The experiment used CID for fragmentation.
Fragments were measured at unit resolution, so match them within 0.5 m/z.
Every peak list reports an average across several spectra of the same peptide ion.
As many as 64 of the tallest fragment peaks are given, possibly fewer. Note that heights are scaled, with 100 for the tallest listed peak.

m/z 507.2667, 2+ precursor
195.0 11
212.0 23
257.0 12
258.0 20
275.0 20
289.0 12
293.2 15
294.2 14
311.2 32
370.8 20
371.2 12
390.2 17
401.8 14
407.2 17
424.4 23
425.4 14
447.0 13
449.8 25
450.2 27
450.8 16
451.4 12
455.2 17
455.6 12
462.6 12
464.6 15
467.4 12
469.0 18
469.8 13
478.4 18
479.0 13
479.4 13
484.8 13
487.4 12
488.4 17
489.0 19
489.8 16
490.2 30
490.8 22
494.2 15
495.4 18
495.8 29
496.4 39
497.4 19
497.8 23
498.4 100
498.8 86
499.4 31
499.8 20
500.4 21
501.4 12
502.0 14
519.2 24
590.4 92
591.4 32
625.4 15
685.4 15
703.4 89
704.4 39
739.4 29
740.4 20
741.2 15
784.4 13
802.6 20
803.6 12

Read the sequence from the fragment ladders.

Neutral precursor mass: 1012.519 Da, from m/z 507.2667 at charge 2+.

Take water plus a proton (19.018) as the start and read the y series from the C-terminus:
y 390.2: +371.2 = a gap of unknown composition
y 519.2: +129.0 = E
y 590.4: +71.2 = A
y 703.4: +113.0 = L/I
y 802.6: +99.2 = V
From the final y ion to the whole peptide (MH+): 210.9 = a gap consistent with N + P

From the N-terminus, the b series, with one proton (1.007) as its origin:
b2 212.0: +211.0 = a gap consistent with N + P
b3 311.2: +99.2 = V
b4 424.4: +113.2 = L/I
b5 495.4: +71.0 = A
b7 739.4: +244.0 = a gap consistent with D + E, or F + P, or L/I + M, or M(+15.99) + P
Mass difference, last b ion to MH+ minus H2O: 256.1 = maybe K/Q + K/Q

b 739.4 plus y 390.2 differs from the neutral mass plus two protons by 115.1 = D

Partial sequence: (211.0 Da)VLAED(256.1 Da). L = Leu or Ile.

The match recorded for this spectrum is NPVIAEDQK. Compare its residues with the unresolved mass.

Gap 211.0 -> NP (211.096)
Gap 256.1 -> QK (256.154)
Peptide mass: 1012.519 Da (calculated).

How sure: 99%
Peak identities: 195.0 b2-NH3; 212.0 b2; 293.2 b3-H2O; 311.2 b3; 390.2 y3; 424.4 b4; 478.4 b5-NH3; 495.4 b5; 498.4 precursor-H2O 2+; 519.2 y4; 590.4 y5; 591.4 y5 isotope; 703.4 y6; 704.4 y6 isotope; 739.4 b7; 802.6 y7; 803.6 y7 isotope